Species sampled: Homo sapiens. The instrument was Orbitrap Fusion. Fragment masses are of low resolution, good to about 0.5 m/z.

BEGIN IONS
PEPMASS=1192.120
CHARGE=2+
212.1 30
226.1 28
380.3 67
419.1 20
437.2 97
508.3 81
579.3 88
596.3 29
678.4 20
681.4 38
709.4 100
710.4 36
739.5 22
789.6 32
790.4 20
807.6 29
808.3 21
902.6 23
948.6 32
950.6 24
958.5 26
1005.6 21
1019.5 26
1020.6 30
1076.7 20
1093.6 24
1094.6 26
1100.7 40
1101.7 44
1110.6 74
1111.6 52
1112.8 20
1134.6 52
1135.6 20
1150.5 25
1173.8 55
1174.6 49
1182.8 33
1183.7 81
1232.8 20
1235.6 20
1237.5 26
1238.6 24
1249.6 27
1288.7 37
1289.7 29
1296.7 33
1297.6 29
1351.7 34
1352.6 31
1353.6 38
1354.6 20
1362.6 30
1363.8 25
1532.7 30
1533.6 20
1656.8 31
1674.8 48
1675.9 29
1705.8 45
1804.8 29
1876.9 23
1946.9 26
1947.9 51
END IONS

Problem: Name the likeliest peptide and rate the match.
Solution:
* R[Label:13C(6)15N(4)]VENSIPAAGETQNVEVAAGPAGK[Label:13C(6)15N(2)], probability 99%

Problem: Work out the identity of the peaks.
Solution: 709.4 b6; 437.2 y5; 579.3 y7; 508.3 y6; 380.3 y4; 1134.6 b11; 1674.8 y18; 1705.8 b16; 681.4 a6; 710.4 b6+i; 948.6 b9; 789.6 y17(2+); 212.1 y2; 1020.6 y11; 807.6 y9; 1675.9 y18+i; 596.3 b5; 1249.6 y13; 1946.9 b19; 739.5 b14(2+); 1005.6 b10; 1235.6 b12; 678.4 y8; 1135.6 b11+i

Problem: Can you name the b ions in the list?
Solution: b5, b6, b9, b10, b11, b12, b14, b16 and b19.